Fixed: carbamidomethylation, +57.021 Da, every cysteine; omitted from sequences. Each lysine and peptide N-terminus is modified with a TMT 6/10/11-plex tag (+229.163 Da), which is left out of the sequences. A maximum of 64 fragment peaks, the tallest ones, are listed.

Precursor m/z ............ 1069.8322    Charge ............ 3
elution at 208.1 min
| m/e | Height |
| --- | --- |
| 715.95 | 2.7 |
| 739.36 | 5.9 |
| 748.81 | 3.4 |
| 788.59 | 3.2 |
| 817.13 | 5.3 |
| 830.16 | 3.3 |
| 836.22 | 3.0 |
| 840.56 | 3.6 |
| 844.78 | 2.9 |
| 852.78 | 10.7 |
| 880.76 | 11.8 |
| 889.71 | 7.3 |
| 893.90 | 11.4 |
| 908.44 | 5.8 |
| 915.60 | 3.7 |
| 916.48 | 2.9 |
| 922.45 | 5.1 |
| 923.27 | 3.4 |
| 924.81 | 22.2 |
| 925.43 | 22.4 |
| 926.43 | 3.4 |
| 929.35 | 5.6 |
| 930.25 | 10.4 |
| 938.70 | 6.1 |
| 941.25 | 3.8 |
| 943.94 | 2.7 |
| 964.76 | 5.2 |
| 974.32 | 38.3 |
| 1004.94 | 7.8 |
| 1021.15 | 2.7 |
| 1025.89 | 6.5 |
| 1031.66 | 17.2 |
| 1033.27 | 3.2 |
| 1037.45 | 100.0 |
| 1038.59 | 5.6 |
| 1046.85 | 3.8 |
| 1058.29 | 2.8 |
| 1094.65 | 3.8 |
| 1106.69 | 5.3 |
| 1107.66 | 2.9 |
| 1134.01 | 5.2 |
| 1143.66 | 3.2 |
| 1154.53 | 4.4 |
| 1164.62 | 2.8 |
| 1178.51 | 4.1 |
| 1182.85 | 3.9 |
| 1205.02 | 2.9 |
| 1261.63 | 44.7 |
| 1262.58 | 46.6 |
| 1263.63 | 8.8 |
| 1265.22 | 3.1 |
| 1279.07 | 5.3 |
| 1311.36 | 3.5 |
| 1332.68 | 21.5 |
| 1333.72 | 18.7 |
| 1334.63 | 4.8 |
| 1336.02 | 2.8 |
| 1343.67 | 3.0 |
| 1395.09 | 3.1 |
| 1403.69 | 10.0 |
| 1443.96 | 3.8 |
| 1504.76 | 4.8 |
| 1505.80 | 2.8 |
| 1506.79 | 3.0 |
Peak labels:
* 922.45 = y8
* 1164.62 = y10
* 1261.63 = y11
* 1332.68 = y12
* 1403.69 = y13
* 1504.76 = y14
* 908.44 = b5
* 852.78 = b13++
* 1143.66 = b19++
* 1279.07 = b22++
* 1343.67 = b23++
* 1262.58 = y24-H2O++
* 739.36 = b11-H3PO4++
* 893.90 = b14-H2O++
* 925.43 = b16-H3PO4++
* 1094.65 = b19-H3PO4++
* 974.32 = y19++ or b16++
* 1037.45 = parent-H3PO4+++
* 923.27 = y8 isotope
* 1333.72 = y12 isotope
* 1505.80 = y14 isotope
Ranking:
#1 RLS[+79.9663]LES[+79.9663]EGANEGATAAPELSALEEAFR (40%)
#2 RLS[+79.9663]LESEGANEGAT[+79.9663]AAPELSALEEAFR (40%)
#3 RLSLES[+79.9663]EGANEGAT[+79.9663]AAPELSALEEAFR (20%)
Protein's organism: Mus musculus

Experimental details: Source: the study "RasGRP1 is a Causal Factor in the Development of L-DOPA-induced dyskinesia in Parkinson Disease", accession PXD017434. Sample: Mus musculus. Sample conditions: material: striatum; treatment: L-DOPA; extract: phosphopeptide enrichment (Fe-NTA). Digestion protease: trypsin. MS/MS on Orbitrap Fusion, fragmentation by CID. Low-resolution MS/MS; allow 0.5 m/z on fragment masses.